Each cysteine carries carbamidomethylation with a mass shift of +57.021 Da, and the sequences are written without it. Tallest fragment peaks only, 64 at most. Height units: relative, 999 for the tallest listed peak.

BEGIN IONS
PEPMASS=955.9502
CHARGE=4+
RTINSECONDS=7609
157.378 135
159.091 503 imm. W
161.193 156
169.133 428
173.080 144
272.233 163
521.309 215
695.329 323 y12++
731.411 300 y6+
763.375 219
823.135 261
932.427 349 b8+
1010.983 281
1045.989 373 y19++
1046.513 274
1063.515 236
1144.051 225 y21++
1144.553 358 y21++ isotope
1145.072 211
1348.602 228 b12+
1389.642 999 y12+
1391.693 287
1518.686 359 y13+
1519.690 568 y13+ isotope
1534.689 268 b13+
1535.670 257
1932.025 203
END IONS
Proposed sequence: LQDYGFHAPTMSWPVAGTLMVEPTESEDKAELDR
Confidence: uncertain
Observed mass: 3819.772 Da

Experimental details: The sample was prepared from Homo sapiens. Recorded for this sample: material: retinal pigment epithelium, organelle-enriched fraction; clinical group: no AMD (Minnesota Grading System stage 1). Enzyme: trypsin. Spectra from Orbitrap Fusion Lumos.